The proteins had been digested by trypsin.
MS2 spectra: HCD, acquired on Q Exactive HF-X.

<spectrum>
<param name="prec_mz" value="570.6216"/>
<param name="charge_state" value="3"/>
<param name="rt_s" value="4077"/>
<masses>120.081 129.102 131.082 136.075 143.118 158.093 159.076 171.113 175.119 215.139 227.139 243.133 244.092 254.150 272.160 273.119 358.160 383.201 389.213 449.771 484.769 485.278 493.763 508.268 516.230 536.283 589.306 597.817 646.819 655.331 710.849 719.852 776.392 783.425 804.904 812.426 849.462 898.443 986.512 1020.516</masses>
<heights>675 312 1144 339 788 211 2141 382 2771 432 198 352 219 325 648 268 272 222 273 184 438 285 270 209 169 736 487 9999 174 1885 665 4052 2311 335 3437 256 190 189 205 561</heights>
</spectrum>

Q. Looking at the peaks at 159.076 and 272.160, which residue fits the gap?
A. A gap of 113.084 fits leucine or isoleucine (L/I), residue mass 113.084.

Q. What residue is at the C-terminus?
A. Residue: arginine (R).

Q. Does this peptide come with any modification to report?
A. No modification to report.

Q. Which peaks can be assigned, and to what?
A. 597.817 (y9(2+)), 719.852 (y11(2+)), 804.904 (y13(2+)), 175.119 (y1), 776.392 (y12(2+)), 159.076 (b2), 655.331 (y10(2+)), 131.082 (a2), 143.118 (int(GL-28)), 536.283 (y4), 120.081 (immonium F), 272.160 (b3), 589.306 (y9-17(2+)), 484.769 (y7(2+)), 215.139 (int(LE-28)), 171.113 (int(GL)), 243.133 (int(LE)), 136.075 (immonium Y), 254.150 (b3-18), 389.213 (y3), 358.160 (int(LED)), 273.119 (y2-17), 812.426 (y6), 383.201 (int(PER)), 158.093 (y1-17), 646.819 (y10-17(2+)), 516.230 (b5)

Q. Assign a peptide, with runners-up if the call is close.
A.
- TGLEDPERYLFVDR | very strong

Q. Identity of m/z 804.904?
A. At m/z 804.904: y13(2+), corresponding to the last 13 residues (GLEDPERYLFVDR), charge 2+.

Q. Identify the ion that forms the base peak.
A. The peak at m/z 597.817 is y9(2+): the last 9 residues (PERYLFVDR), charge 2+.

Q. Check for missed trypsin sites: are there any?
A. 1 missed: after R8.